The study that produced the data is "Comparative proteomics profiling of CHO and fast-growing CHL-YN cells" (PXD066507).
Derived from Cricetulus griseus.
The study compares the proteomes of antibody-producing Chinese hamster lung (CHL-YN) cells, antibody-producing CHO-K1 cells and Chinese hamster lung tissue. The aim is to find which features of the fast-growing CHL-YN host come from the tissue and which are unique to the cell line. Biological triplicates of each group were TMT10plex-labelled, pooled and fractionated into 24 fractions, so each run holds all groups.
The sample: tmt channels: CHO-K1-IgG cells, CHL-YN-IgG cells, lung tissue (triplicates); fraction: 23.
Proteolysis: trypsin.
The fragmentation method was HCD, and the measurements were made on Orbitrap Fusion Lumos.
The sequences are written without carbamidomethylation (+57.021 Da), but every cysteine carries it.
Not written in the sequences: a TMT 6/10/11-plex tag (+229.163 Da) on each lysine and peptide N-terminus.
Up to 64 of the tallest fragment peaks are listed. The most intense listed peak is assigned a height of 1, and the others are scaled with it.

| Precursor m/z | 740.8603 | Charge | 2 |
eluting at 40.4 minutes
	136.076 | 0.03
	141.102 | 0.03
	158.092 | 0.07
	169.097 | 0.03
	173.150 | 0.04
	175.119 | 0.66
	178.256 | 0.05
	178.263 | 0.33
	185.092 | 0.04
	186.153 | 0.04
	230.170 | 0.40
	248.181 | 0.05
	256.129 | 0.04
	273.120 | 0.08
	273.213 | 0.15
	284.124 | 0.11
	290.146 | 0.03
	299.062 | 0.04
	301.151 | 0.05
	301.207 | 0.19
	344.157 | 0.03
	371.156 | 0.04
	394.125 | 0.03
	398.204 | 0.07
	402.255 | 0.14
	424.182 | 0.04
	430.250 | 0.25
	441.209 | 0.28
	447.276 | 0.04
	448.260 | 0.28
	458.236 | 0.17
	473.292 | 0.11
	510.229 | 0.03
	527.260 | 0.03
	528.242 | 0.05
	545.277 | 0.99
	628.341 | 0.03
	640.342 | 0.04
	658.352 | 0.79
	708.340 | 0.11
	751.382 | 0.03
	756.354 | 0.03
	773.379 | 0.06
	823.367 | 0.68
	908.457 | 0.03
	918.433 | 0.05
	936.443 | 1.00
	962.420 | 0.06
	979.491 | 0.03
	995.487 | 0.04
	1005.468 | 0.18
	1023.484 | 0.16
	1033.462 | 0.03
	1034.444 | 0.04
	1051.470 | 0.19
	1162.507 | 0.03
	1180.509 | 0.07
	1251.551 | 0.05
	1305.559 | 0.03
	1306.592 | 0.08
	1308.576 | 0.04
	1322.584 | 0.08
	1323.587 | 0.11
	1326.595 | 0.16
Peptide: AEN[Deamidated]YDISPADR, very strong
Modified residues: deamidation on N3
Chemical formula: C60[13C]4H98N15[15N]O24
Theoretical neutral mass: 1479.7044 Da
Error: +1.1 ppm
Intensity explained: 80%
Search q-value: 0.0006
Protein: Ubiquitin-like modifier-activating enzyme 1 (Uba1, G3IBG3)
What each peak is: 936.443 = b6; 545.277 = b3; 658.352 = y6; 823.367 = b5; 175.119 = y1; 230.170 = tag ion; 441.209 = y4-NH3; 430.250 = b2; 301.207 = b1; 1051.470 = y9; 1005.468 = b7-H2O; 458.236 = y4; 1023.484 = b7; 273.213 = a1; 402.255 = a2; 708.340 = b4; 284.124 = internal PAD; 1306.592 = b10; 273.120 = y2-NH3; 1180.509 = y10; 158.092 = y1-NH3; 773.379 = y7; 918.433 = b6-H2O; 256.129 = internal SPA; 1034.444 = y9-NH3; 640.342 = y6-H2O; 185.092 = internal SP; 995.487 = a7; 371.156 = internal SPAD; 756.354 = y7-NH3; 141.102 = internal PA-CO; 1033.462 = y9-H2O; 394.125 = internal N[Deamidated]YD; 136.076 = imm. Y; 344.157 = y3-NH3; 290.146 = y2; 1162.507 = y10-H2O; 908.457 = a6; 169.097 = internal PA